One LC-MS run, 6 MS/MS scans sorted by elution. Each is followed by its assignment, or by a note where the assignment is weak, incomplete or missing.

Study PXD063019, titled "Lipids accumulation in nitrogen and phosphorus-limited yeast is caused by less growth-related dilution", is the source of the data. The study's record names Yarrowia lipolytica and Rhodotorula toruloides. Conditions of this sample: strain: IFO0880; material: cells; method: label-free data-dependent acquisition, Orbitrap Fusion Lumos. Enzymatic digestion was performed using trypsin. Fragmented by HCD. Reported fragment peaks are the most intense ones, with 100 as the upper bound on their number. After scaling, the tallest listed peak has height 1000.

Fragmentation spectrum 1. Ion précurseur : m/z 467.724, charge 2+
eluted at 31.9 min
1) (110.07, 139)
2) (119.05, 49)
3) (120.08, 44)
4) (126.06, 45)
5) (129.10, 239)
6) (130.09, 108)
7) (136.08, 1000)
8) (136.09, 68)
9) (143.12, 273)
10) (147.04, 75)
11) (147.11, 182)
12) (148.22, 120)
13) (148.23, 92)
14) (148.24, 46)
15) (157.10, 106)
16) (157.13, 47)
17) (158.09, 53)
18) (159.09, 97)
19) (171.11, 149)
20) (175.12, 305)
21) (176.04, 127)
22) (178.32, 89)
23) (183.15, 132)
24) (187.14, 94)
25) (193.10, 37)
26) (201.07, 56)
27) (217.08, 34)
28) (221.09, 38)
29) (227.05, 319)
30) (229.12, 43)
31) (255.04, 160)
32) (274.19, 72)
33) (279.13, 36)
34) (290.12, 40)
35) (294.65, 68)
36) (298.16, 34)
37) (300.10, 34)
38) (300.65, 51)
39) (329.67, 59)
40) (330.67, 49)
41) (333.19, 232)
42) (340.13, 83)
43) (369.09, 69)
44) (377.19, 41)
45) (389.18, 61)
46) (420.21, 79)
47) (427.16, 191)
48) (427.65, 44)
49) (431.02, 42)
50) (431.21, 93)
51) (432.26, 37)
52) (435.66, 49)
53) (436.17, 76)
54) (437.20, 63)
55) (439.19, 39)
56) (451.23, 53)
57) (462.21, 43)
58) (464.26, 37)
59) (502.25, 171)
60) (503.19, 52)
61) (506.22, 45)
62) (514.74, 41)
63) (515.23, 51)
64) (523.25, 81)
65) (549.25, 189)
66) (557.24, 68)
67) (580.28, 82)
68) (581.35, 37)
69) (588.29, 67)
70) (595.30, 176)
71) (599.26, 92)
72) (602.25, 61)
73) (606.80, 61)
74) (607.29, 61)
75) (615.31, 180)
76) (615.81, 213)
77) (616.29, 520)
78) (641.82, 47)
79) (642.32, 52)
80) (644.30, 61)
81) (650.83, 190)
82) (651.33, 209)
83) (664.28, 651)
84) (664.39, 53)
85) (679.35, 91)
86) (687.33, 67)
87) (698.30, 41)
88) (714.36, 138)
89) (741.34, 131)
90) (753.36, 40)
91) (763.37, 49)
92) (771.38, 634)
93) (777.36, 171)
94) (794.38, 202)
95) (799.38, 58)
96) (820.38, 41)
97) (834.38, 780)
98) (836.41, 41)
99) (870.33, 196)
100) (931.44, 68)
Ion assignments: 147.11 [y1 +K], 333.19 [y2 +W], 432.26 [y3 +V], 714.36 [y6 +N[Ammonia-loss]AN], 771.38 [y7 +G], 221.09 [b2 +YG], 503.19 [b5 +N[Ammonia-loss]AN], 602.25 [b6 +V], 129.10 [y1-H2O], 130.09 [y1-NH3], 300.10 [b3-H2O], 193.10 [a2], 290.12 [a3], 340.13 [GN[Ammonia-loss]AN internal], 136.08 [Imm-Y], 159.09 [Imm-W]
ID: YGN[Ammonia-loss]ANVWK
Estimated probability: 30%
Next best: YGNAN[Ammonia-loss]VWK, probability 25%
These differ only in where the modification sits.

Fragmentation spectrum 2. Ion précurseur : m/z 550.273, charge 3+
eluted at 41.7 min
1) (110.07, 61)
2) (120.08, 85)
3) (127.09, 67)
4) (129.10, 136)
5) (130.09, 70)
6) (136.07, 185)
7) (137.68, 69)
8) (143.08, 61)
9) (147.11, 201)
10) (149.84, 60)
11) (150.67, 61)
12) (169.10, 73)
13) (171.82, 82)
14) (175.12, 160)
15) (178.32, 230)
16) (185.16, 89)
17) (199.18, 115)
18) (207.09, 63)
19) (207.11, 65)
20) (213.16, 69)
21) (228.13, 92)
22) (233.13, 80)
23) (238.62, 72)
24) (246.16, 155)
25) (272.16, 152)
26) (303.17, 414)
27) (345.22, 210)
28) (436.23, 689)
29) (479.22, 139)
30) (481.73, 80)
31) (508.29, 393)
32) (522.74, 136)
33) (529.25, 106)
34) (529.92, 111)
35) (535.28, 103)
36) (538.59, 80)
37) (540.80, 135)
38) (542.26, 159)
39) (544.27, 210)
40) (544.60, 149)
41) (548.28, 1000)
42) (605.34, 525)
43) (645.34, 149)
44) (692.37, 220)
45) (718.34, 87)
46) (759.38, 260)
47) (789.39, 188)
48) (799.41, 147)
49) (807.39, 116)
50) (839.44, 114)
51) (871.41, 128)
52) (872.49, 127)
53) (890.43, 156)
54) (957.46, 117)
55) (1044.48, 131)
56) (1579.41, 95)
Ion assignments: 175.12 [y1 +R], 246.16 [y2 +A], 345.22 [y3 +V], 508.29 [y4 +Y], 605.34 [y5 +P], 303.17 [y5²⁺], 692.37 [y6 +S], 789.39 [y7 +D[Dehydrated]], 890.43 [y8 +T], 548.28 [b4], 645.34 [b5 +P], 759.38 [b6 +N], 479.22 [b8²⁺ +TD[Dehydrated]], 1044.48 [b9 +S], 522.74 [b9²⁺], 542.26 [y10-H2O²⁺], 544.27 [precursor-H2O³⁺], 544.60 [precursor-NH3³⁺], 136.07 [Imm-Y]
ID: YRLDPNTD[Dehydrated]SPYVAR
Estimated probability: 55%
Next best: YRLDPNT[Dehydrated]DSPYVAR, probability 35%
These differ only in where the modification sits.

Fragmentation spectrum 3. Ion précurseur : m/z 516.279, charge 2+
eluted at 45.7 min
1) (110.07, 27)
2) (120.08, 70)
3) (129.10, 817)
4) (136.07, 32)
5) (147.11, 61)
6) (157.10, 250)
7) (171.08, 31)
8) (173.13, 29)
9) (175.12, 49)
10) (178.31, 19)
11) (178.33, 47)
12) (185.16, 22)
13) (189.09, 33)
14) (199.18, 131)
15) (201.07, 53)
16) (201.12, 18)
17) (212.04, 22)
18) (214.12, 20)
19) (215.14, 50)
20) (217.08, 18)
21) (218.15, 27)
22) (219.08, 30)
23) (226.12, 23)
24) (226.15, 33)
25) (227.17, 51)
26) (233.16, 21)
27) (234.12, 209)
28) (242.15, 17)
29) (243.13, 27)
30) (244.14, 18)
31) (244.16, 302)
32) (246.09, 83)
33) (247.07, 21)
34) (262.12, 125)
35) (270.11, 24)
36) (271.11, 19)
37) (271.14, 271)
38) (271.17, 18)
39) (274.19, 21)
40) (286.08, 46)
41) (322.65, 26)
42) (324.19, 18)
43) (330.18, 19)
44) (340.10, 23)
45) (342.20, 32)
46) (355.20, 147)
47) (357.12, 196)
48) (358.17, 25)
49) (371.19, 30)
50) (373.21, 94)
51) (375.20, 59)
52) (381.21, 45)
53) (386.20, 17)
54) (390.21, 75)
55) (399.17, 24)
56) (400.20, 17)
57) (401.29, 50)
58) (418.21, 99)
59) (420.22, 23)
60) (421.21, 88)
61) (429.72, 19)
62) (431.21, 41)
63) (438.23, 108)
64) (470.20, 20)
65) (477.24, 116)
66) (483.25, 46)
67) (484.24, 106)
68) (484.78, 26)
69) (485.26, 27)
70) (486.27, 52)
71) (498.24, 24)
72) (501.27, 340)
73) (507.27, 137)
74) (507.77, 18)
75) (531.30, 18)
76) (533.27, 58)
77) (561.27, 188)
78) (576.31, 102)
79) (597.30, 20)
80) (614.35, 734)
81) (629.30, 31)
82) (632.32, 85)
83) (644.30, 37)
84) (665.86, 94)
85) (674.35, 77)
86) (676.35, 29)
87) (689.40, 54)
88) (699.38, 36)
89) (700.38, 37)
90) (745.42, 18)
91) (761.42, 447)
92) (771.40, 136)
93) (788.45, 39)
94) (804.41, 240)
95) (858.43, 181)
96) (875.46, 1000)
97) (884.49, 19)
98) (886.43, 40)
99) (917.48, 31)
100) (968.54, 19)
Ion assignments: 147.11 [y1 +K], 244.16 [y2 +P], 373.21 [y3 +Q[Deamidated]], 501.27 [y4 +Q], 614.35 [y5 +I], 761.42 [y6 +F], 381.21 [y6²⁺], 875.46 [y7 +N], 438.23 [y7²⁺], 157.10 [b2 +GV], 271.14 [b3 +N], 418.21 [b4 +F], 226.15 [y2-H2O], 355.20 [y3-H2O], 483.25 [y4-H2O], 484.24 [y4-NH3], 858.43 [y7-NH3], 429.72 [y7-NH3²⁺], 400.20 [b4-H2O], 129.10 [a2], 390.21 [a4], 507.27 [precursor-H2O²⁺], 507.77 [precursor-NH3²⁺], 214.12 [VN internal], 234.12 [NF-CO internal], 242.15 [IQ internal], 262.12 [NF internal], 371.19 [IQQ[Deamidated] internal], 375.20 [NFI internal], 120.08 [Imm-F]
ID: GVNFIQQ[Deamidated]PK
Estimated probability: 98%
Share of listed intensity explained: 64% | Bond coverage: 7 of 8

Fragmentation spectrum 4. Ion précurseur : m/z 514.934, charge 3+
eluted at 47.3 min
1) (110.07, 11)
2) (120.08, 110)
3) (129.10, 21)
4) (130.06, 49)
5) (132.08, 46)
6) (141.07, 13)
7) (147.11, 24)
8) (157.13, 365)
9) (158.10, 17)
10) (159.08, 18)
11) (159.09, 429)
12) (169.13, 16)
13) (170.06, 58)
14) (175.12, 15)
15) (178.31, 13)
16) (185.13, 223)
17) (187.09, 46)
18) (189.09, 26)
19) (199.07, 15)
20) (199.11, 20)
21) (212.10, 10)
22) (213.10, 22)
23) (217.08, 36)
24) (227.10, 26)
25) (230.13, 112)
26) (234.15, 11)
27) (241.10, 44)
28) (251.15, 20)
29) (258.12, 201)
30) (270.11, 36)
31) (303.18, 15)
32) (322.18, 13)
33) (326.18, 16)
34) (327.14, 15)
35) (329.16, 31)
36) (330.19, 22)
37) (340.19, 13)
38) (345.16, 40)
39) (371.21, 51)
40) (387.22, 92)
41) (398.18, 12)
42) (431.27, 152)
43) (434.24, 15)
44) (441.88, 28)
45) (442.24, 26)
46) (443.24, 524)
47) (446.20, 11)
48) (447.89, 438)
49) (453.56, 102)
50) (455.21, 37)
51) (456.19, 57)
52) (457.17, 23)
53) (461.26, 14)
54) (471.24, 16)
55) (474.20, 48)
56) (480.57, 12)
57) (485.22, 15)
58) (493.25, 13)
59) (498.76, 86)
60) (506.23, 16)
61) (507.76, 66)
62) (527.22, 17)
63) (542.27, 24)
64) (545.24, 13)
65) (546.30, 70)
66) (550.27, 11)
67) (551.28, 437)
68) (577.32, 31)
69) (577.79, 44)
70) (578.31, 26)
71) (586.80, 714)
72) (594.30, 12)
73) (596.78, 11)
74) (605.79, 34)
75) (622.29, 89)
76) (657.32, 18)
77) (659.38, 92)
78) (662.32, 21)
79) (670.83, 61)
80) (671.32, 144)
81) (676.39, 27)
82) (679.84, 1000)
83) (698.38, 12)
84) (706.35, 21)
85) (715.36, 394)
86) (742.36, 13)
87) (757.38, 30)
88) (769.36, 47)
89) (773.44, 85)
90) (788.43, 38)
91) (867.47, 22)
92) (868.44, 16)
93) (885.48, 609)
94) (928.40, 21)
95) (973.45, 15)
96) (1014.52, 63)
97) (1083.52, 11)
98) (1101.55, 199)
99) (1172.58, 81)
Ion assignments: 147.11 [y1 +K], 431.27 [y3 +QR], 546.30 [y4 +D], 659.38 [y5 +L], 330.19 [y5²⁺], 788.43 [y6 +E], 885.48 [y7 +P], 443.24 [y7²⁺], 1014.52 [y8 +E], 507.76 [y8²⁺], 1101.55 [y9 +S], 551.28 [y9²⁺], 1172.58 [y10 +A], 586.80 [y10²⁺], 679.84 [y11²⁺ +W], 453.56 [y11³⁺], 715.36 [y12²⁺ +A], 185.13 [b2 +LA], 371.21 [b3 +W], 442.24 [b4 +A], 129.10 [y1-H2O], 867.47 [y7-H2O], 868.44 [y7-NH3], 434.24 [y7-H2O²⁺], 498.76 [y8-H2O²⁺], 542.27 [y9-H2O²⁺], 577.79 [y10-H2O²⁺], 670.83 [y11-H2O²⁺], 671.32 [y11-NH3²⁺], 706.35 [y12-H2O²⁺], 157.13 [a2], 189.09 [SE-CO internal], 199.07 [SE-H2O internal], 199.11 [EP-CO internal], 217.08 [SE internal], 227.10 [EP internal], 230.13 [AW-CO internal], 258.12 [AW internal], 327.14 [WAS-H2O internal], 329.16 [AWA internal], 340.19 [PEL internal], 345.16 [WAS internal], 455.21 [PELD internal], 474.20 [WASE internal], 159.09 [Imm-W]
ID: LAWASEPELDQRK
Estimated probability: 99%
Share of listed intensity explained: 78% | Bond coverage: 11 of 12

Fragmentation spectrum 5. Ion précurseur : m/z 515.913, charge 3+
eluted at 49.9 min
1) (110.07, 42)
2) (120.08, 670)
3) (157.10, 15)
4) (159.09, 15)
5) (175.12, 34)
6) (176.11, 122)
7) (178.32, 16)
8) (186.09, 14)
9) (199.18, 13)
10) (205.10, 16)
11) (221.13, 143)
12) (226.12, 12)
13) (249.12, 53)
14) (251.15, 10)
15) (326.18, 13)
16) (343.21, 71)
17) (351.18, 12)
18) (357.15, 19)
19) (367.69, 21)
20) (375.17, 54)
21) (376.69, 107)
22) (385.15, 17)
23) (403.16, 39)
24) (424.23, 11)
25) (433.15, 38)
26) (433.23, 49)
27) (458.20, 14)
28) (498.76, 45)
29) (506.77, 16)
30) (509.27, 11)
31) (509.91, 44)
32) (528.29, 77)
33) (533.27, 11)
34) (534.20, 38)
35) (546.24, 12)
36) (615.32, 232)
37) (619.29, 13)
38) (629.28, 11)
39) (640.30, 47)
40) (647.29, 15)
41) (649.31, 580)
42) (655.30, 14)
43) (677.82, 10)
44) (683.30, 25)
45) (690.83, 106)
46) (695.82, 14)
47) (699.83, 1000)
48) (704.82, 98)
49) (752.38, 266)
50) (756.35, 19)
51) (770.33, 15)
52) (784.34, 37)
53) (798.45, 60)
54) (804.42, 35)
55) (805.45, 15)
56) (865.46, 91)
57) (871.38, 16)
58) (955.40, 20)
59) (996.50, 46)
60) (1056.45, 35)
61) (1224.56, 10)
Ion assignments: 175.12 [y1 +R], 343.21 [y3 +PA], 528.29 [y5 +GQ], 615.32 [y6 +S], 752.38 [y7 +H], 376.69 [y7²⁺], 865.46 [y8 +L], 433.23 [y8²⁺], 996.50 [y9 +M], 498.76 [y9²⁺], 649.31 [y12²⁺ +D[Dehydrated]GF], 699.83 [y13²⁺ +T], 249.12 [b2 +FT], 403.16 [b4 +D[Dehydrated]G], 326.18 [y3-NH3], 367.69 [y7-H2O²⁺], 424.23 [y8-H2O²⁺], 640.30 [y12-H2O²⁺], 690.83 [y13-H2O²⁺], 385.15 [b4-H2O], 221.13 [a2], 375.17 [a4], 509.91 [precursor-H2O³⁺], 226.12 [QP internal], 251.15 [LH internal], 433.15 [D[Dehydrated]GFM internal], 110.07 [Imm-H], 120.08 [Imm-F]
ID: FTD[Dehydrated]GFMLHSGQPAR
Estimated probability: 85%
Share of listed intensity explained: 83% | Bond coverage: 10 of 13

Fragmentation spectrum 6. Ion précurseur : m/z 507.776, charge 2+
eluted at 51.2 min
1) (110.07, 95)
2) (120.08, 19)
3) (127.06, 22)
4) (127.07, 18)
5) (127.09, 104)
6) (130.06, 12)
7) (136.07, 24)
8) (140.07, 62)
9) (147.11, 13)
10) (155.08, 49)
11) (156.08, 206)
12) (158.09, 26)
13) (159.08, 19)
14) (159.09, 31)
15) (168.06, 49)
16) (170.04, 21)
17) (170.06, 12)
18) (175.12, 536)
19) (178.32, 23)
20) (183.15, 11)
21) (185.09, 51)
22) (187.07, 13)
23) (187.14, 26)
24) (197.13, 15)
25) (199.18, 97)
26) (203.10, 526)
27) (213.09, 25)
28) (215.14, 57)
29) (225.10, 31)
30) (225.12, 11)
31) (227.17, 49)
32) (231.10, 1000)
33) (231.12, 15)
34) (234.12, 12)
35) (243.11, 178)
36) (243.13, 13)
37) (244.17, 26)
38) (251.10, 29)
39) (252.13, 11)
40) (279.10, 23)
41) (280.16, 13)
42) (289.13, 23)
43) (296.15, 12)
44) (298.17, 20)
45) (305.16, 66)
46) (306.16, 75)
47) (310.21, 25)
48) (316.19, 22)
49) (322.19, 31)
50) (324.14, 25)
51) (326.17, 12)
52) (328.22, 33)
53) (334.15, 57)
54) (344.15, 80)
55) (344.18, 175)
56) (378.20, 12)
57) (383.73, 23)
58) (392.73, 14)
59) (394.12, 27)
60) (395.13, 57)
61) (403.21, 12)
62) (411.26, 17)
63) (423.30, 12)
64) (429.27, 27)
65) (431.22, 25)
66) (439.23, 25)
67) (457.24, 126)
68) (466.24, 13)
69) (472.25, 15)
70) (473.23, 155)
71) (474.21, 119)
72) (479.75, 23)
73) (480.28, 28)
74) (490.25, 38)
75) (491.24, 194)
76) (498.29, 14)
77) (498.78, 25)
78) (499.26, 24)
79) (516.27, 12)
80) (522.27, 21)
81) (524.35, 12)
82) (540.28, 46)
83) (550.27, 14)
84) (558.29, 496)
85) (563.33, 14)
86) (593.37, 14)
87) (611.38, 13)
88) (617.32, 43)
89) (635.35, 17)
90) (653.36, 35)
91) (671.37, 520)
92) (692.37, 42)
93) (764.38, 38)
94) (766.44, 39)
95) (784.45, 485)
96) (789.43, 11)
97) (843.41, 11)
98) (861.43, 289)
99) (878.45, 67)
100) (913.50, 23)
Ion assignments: 156.08 [y1 +H], 243.11 [y2 +S], 344.15 [y3 +T], 457.24 [y4 +L], 558.29 [y5 +T], 671.37 [y6 +I], 784.45 [y7 +I], 392.73 [y7²⁺], 913.50 [y8 +E], 231.10 [b2 +TE], 344.18 [b3 +I], 225.10 [y2-H2O], 439.23 [y4-H2O], 540.28 [y5-H2O], 653.36 [y6-H2O], 766.44 [y7-H2O], 383.73 [y7-H2O²⁺], 213.09 [b2-H2O], 326.17 [b3-H2O], 203.10 [a2], 316.19 [a3], 498.78 [precursor-H2O²⁺], 499.26 [precursor-NH3²⁺], 187.14 [IT-CO internal], 197.13 [IT-H2O internal], 199.18 [II-CO internal], 215.14 [IT internal], 225.12 [EI-H2O internal], 227.17 [II internal], 243.13 [EI internal], 310.21 [IIT-H2O internal], 328.22 [IIT internal], 403.21 [TLTS internal], 429.27 [ITLT internal], 110.07 [Imm-H]
ID: TEIITLTSH
Estimated probability: 99%
Share of listed intensity explained: 61% | Bond coverage: 8 of 8